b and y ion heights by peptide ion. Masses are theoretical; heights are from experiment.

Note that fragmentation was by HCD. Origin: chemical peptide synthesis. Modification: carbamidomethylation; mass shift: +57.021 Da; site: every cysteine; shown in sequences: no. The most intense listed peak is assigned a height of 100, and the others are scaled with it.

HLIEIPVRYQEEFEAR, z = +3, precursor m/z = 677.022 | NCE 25
productMz = 889.957, ab = 100, ion = y(14)^2+
productMz = 251.150, ab = 78, ion = b(2)
productMz = 946.499, ab = 28, ion = y(15)^2+
productMz = 833.415, ab = 27, ion = y(13)^2+
productMz = 246.156, ab = 19, ion = y(2)
productMz = 712.352, ab = 19, ion = y(11)^2+
productMz = 768.894, ab = 15, ion = y(12)^2+
productMz = 364.234, ab = 11, ion = b(3)
productMz = 892.454, ab = 8, ion = b(14)^2+
productMz = 493.277, ab = 6, ion = b(4)
productMz = 606.361, ab = 6, ion = b(5)
productMz = 175.119, ab = 3, ion = y(1)
productMz = 522.267, ab = 2, ion = y(4)
productMz = 651.310, ab = 2, ion = y(5)
productMz = 754.399, ab = 2, ion = b(12)^2+
productMz = 479.795, ab = 1, ion = b(8)^2+
productMz = 689.878, ab = 1, ion = b(11)^2+
productMz = 827.933, ab = 1, ion = b(13)^2+

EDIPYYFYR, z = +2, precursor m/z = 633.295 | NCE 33
productMz = 908.430, ab = 100, ion = y(6)
productMz = 245.077, ab = 53, ion = b(2)
productMz = 454.719, ab = 30, ion = y(6)^2+
productMz = 648.314, ab = 30, ion = y(4)
productMz = 811.377, ab = 24, ion = y(5)
productMz = 455.214, ab = 15, ion = b(4)
productMz = 485.251, ab = 11, ion = y(3)
productMz = 175.119, ab = 6, ion = y(1)
productMz = 338.182, ab = 4, ion = y(2)
productMz = 1021.514, ab = 3, ion = y(7)
productMz = 358.161, ab = 2, ion = b(3)

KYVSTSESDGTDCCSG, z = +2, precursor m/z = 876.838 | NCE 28
productMz = 323.102, ab = 100, ion = y(3)
productMz = 391.234, ab = 94, ion = b(3)
productMz = 795.388, ab = 59, ion = b(7)
productMz = 1270.543, ab = 54, ion = b(12)
productMz = 997.447, ab = 53, ion = b(9)
productMz = 483.133, ab = 51, ion = y(4)
productMz = 958.288, ab = 41, ion = y(9)
productMz = 579.314, ab = 40, ion = b(5)
productMz = 1155.516, ab = 39, ion = b(11)
productMz = 882.420, ab = 38, ion = b(8)
productMz = 756.229, ab = 34, ion = y(7)
productMz = 635.775, ab = 26, ion = b(12)^2+
productMz = 1430.574, ab = 25, ion = b(13)
productMz = 163.071, ab = 23, ion = y(2)
productMz = 478.266, ab = 23, ion = b(4)
productMz = 598.160, ab = 23, ion = y(5)
productMz = 715.791, ab = 22, ion = b(13)^2+
productMz = 666.346, ab = 21, ion = b(6)
productMz = 871.256, ab = 20, ion = y(8)
productMz = 1054.469, ab = 18, ion = b(10)
productMz = 292.166, ab = 17, ion = b(2)
productMz = 1174.362, ab = 15, ion = y(11)
productMz = 795.806, ab = 14, ion = b(14)^2+
productMz = 1362.442, ab = 12, ion = y(13)
productMz = 699.207, ab = 10, ion = y(6)
productMz = 578.262, ab = 9, ion = b(11)^2+
productMz = 839.322, ab = 9, ion = b(15)^2+
productMz = 1087.330, ab = 8, ion = y(10)
productMz = 1275.410, ab = 4, ion = y(12)
productMz = 1461.510, ab = 4, ion = y(14)